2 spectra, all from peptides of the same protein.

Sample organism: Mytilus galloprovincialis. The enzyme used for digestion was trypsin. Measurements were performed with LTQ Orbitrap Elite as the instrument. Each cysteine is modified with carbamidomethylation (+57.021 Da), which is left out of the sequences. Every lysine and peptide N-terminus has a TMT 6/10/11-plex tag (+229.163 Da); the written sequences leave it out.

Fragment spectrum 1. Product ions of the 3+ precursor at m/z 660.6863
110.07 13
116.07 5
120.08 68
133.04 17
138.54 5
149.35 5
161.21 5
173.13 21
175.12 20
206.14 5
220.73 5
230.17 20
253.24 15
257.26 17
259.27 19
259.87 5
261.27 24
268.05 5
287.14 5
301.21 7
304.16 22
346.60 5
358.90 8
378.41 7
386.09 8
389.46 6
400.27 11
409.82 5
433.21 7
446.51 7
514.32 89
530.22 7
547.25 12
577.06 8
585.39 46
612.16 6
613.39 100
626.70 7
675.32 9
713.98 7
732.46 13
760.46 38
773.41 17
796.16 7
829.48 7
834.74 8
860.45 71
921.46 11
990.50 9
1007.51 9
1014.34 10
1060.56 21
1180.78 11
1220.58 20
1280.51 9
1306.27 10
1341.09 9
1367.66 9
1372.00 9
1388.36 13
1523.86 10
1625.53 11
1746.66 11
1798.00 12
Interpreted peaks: 120.08: F immonium, 133.04: C(cam) immonium, 175.12: y1, 230.17: cleaved tag, 287.14: y2-17, 301.21: b1, 304.16: y2, 400.27: b2, 433.21: y3, 514.32: b3, 530.22: y4-17, 547.25: y4, 585.39: a4, 613.39: b4, 675.32: y11-18(2+), 732.46: a5, 760.46: b5, 773.41: y6, 860.45: y7, 990.50: b7-17, 1007.51: b7, 1060.56: y9, 1220.58: y10, 1367.66: y11
Sequences that fit: {"AVNVFCSISLINEER": 0.99}

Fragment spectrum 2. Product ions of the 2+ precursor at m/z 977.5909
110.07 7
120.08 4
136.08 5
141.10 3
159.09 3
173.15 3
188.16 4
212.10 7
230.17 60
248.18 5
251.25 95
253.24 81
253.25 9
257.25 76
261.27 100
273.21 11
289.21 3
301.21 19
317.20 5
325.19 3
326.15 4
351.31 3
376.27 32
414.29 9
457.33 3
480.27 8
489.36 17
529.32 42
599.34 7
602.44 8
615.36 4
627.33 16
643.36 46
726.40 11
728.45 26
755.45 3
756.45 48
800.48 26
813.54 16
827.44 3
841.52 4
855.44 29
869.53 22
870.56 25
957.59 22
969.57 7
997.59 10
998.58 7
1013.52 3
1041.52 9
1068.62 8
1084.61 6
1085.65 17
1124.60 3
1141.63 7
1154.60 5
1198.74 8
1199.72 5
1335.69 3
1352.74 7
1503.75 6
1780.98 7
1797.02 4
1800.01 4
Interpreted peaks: 230.17: cleaved tag, 273.21: a1, 301.21: b1, 325.19: int. PNL, 376.27: y1, 414.29: b2, 489.36: y2, 529.32: b3, 602.44: y3, 643.36: b4, 728.45: a5, 756.45: b5, 813.54: y5, 869.53: b6, 870.56: y6, 957.59: y7, 997.59: b7, 1068.62: y8-17, 1084.61: b8, 1085.65: y8, 1124.60: b9-17, 1141.63: b9, 1198.74: y9, 1352.74: b11
Sequences that fit: {"ALDNLIQSGPNLLK": 0.99}

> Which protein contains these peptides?
RRM domain-containing protein (MGAL_10B020971, A0A8B6BZT7).

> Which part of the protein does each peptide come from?
AVNVFCSISLINEER (386-400), ALDNLIQSGPNLLK (614-627).

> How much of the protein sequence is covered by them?
Of 705 residues, they cover 29 (4%).